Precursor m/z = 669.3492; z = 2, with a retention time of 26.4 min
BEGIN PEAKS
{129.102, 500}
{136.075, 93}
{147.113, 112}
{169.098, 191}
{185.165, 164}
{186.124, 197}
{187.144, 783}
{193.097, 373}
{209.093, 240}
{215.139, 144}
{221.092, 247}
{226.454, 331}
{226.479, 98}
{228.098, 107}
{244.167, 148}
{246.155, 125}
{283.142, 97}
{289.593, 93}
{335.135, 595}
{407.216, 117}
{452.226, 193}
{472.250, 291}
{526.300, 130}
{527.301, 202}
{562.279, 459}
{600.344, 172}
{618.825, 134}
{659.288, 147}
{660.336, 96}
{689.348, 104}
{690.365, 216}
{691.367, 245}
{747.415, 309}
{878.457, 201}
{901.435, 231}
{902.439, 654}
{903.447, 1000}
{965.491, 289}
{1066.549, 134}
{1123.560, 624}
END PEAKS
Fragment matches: a2 at 187.144 | y10 at 1123.560 | y10^2 at 562.279 | y6 at 747.415 | y4 at 472.250 | y8 at 965.491 | y7 at 878.457 | y5 at 600.344 | a3 at 244.167 | b2 at 215.139 | y11^2 at 618.825 | y9 at 1066.549 | y2 at 246.155 | precursor-18^2 at 660.336
Candidates, best first: {"TIGTSMFKPEAR": 0.99}
Mass error: +2.2 ppm
Bonds covered: 9 of 11
Order not fixed by the main ion series: P9-E10, A11-R12

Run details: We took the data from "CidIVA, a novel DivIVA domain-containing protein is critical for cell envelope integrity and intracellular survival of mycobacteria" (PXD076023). FLAG immunoprecipitation from cell lysates; reduction with TCEP, alkylation with iodoacetamide, trypsin digestion 16 h at 37 °C, C18 cleanup; LC-MS/MS on Orbitrap, Proteome Discoverer results. Sample details: organism: Mycobacterium smegmatis; material: cell lysate immunoprecipitate; treatment: anti-FLAG pull-down; time: 12 h growth. Digestion was done with trypsin. Fragmentation: HCD; instrument: orbitrap.